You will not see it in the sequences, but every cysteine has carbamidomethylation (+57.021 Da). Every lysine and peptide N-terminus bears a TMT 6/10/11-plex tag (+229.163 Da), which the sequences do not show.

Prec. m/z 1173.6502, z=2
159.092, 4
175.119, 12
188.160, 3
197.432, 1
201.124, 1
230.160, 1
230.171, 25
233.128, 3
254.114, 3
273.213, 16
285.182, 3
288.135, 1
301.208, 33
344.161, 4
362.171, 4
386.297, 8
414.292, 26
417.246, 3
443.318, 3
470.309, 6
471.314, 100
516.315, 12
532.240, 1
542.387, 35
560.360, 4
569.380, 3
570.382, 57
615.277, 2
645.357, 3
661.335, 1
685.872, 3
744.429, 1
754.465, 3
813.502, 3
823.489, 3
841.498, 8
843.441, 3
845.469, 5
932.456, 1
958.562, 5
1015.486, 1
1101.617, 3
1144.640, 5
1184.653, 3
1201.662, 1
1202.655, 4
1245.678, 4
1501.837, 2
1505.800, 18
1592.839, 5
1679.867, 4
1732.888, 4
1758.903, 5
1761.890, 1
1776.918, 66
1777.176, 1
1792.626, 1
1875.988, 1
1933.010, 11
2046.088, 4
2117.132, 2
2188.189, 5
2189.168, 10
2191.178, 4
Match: ALGVPSSPYTWLTVEVLER
Estimated probability: 99%
Mods: only the fixed ones; Molecular formula: C106[13C]4H173N24[15N]O31; Calculated monoisotopic mass: 2345.2834 Da; Bonds covered: 16 of 18; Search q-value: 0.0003; Species: Homo sapiens; Order not fixed by the main ion series: P8-Y9, L17-E18
Fragment assignments:
159.092, 4 = imm. W
175.119, 12 = y1+
188.160, 3 = none
197.432, 1 = none
201.124, 1 = TV internal
230.160, 1 = none
230.171, 25 = whole tag
233.128, 3 = none
254.114, 3 = none
273.213, 16 = a1+
285.182, 3 = none
288.135, 1 = TW internal
301.208, 33 = b1+
344.161, 4 = PYT-H2O internal
362.171, 4 = PYT internal
386.297, 8 = a2+
414.292, 26 = b2+
417.246, 3 = y3+
443.318, 3 = a3+
470.309, 6 = none
471.314, 100 = b3+
516.315, 12 = y4+
532.240, 1 = PSSPY internal
542.387, 35 = a4+
560.360, 4 = none
569.380, 3 = none
570.382, 57 = b4+
615.277, 2 = none
645.357, 3 = y5+
661.335, 1 = PYTWL internal
685.872, 3 = none
744.429, 1 = y6+
754.465, 3 = b6+
813.502, 3 = a7+
823.489, 3 = b7-H2O+
841.498, 8 = b7+
843.441, 3 = none
845.469, 5 = y7+
932.456, 1 = none
958.562, 5 = y8+
1015.486, 1 = none
1101.617, 3 = b9+
1144.640, 5 = y9+
1184.653, 3 = b10-H2O+
1201.662, 1 = none
1202.655, 4 = b10+
1245.678, 4 = y10+
1501.837, 2 = b12+
1505.800, 18 = y12+
1592.839, 5 = y13+
1679.867, 4 = y14+
1732.888, 4 = none
1758.903, 5 = y15-H2O+
1761.890, 1 = none
1776.918, 66 = y15+
1777.176, 1 = none
1792.626, 1 = none
1875.988, 1 = y16+
1933.010, 11 = y17+
2046.088, 4 = y18+
2117.132, 2 = none
2188.189, 5 = none
2189.168, 10 = none
2191.178, 4 = none

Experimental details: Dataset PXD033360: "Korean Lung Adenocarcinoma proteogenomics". Sample organism: Homo sapiens. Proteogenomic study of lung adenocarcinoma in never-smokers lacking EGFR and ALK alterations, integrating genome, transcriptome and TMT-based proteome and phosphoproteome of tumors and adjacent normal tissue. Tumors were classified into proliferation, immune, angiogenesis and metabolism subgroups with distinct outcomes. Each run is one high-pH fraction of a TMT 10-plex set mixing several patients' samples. Recorded for this sample: material: lung tissue; clinical group: never-smoker lung adenocarcinoma without EGFR or ALK alteration; extract: tryptic peptides, high-pH reversed-phase fraction, global proteome; fraction: 14. The peptides result from digestion with trypsin. Spectra from Q Exactive, fragmentation method HCD.